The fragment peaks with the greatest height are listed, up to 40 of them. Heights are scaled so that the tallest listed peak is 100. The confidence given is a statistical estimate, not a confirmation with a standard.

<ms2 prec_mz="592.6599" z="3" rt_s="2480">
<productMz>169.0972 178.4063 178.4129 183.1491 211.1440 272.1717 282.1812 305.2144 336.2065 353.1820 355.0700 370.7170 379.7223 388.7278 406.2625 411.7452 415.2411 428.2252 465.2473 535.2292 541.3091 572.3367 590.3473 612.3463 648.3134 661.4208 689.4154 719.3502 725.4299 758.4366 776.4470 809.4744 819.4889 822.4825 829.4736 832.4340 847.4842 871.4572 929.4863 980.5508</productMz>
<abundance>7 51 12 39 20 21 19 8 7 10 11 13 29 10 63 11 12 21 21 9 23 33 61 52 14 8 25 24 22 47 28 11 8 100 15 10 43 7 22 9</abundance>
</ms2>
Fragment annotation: 535.2292: y4; 648.3134: y5; 719.3502: y6; 832.4340: y7; 929.4863: y8; 465.2473: y8^2; 406.2625: b1; 590.3473: b3; 689.4154: b4; 776.4470: b5; 847.4842: b6; 572.3367: b3-18; 758.4366: b5-18; 829.4736: b6-18; 661.4208: a4; 819.4889: a6; 169.0972: internal-AP; 183.1491: internal-PL-28; 211.1440: internal-PL; 282.1812: internal-APL; 305.2144: intact tag
Sequence: (tmtpro)-TPSVSAPLALSC(cam)P(ox)R 60%
Precursor neutral mass: 1774.958 Da

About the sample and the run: The sample was prepared from Homo sapiens. The peptides result from digestion with trypsin. Precursors were fragmented using HCD; instrument: Orbitrap Fusion Lumos.